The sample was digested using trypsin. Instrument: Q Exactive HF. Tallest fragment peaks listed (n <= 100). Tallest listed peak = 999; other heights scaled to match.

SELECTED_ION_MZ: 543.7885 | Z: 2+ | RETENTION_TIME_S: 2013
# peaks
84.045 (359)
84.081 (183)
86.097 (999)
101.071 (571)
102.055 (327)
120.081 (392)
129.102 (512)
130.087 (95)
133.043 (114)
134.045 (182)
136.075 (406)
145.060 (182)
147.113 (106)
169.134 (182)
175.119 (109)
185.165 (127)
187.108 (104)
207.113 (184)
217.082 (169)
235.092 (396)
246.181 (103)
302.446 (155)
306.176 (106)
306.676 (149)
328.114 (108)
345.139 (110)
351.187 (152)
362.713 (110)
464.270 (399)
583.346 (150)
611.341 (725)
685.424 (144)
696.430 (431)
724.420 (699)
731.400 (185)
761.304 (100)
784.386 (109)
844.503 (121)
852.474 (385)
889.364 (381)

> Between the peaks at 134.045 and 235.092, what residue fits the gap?
With a residue mass of 101.048, threonine (T) matches the gap of 101.047.

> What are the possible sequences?
RGHLFLQTD (confidence 99%)

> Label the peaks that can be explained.
84.045: Q-NH3 immonium, 86.097: L/I immonium, 101.071: Q immonium, 120.081: F immonium, 134.045: y1, 217.082: y2-H2O, 235.092: y2, 306.176: b5++, 345.139: y3-H2O, 351.187: b3, 362.713: b6++, 464.270: b4, 583.346: a5, 611.341: b5, 696.430: a6, 724.420: b6, 852.474: b7

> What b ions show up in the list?
b3, b4, b5, b6 and b7.

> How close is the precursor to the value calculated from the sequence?
The deviation from the calculated m/z of 543.7882 is +0.6 ppm.